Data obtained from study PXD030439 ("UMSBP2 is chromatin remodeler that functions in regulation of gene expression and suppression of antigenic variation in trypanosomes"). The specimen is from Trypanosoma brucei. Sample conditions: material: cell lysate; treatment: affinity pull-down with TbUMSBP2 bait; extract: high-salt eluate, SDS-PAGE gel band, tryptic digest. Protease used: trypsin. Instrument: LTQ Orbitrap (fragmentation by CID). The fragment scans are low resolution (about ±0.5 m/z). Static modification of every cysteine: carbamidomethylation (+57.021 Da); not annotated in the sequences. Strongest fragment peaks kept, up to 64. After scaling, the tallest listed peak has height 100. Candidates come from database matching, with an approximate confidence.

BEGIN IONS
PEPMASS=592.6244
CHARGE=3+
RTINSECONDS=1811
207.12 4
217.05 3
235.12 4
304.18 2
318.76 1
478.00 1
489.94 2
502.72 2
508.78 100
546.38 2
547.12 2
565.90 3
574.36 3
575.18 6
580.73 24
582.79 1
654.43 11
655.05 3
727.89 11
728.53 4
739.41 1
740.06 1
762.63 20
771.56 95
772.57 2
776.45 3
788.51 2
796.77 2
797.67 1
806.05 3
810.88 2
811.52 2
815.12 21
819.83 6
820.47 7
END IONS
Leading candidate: FSSFSELNLDDKM(+15.99)VK (99%)
Modifications: oxidation on M13; Precursor mass error: +3.7 ppm; Backbone bonds with an ion: 4 of 14; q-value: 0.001; Protein: Thimet oligopeptidase A, putative (Tb07.8P12.250, Q57U35); Position in protein: 272-286; Species: Trypanosoma brucei; Observed mass: 1774.851 Da; Order not fixed by the main ion series: S5-K15
Marked peaks: 508.78 (y13-H2O 3+); 771.56 (y13 2+); 815.12 (y14 2+); 762.63 (y13-H2O 2+); 654.43 (y11 2+); 727.89 (y12 2+); 235.12 (b2); 207.12 (a2); 806.05 (y14-H2O 2+); 217.05 (b2-H2O)